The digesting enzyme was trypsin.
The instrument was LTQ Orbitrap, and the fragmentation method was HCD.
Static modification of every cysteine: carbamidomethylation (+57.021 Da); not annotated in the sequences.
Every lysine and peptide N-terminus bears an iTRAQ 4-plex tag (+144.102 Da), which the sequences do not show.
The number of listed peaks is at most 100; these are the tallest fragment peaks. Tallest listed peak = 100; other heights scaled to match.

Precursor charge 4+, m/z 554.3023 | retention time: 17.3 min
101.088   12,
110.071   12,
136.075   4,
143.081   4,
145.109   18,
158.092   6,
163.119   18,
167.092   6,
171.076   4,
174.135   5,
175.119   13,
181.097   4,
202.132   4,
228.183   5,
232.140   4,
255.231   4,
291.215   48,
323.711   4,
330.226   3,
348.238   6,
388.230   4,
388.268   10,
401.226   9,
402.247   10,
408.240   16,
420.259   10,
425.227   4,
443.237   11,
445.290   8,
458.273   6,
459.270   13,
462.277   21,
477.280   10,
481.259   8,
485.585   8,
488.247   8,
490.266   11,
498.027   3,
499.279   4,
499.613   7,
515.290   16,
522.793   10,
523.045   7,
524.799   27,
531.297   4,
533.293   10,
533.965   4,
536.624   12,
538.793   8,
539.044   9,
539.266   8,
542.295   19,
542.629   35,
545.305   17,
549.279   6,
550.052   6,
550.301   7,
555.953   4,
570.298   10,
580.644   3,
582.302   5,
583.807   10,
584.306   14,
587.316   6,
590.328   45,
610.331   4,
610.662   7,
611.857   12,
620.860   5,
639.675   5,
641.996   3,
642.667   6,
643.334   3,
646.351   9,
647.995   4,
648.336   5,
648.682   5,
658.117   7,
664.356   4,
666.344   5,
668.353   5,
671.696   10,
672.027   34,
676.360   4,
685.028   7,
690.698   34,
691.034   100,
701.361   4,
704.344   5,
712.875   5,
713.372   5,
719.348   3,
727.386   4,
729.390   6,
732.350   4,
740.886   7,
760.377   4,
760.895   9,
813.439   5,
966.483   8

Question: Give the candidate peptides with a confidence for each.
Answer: GPSGPQGIRGDKGEP(+15.99)GEK (probable, 90%)

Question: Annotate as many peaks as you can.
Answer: 291.215 (y1) | 420.259 (y2) | 477.280 (y3) | 590.328 (y4) | 524.799 (y7^2) | 610.331 (y15^3) | 671.696 (y17^3) | 202.132 (b1) | 443.237 (b4) | 668.353 (b6) | 583.807 (b11^2) | 499.279 (b13^3) | 542.295 (b14^3) | 641.996 (b17^3) | 402.247 (y2-H2O) | 459.270 (y3-H2O) | 701.361 (y5-H2O) | 425.227 (b4-H2O) | 174.135 (a1) | 145.109 (intact tag) | 542.629 (b14^3+i) | 584.306 (b11^2+i) | 610.662 (y15^3+i)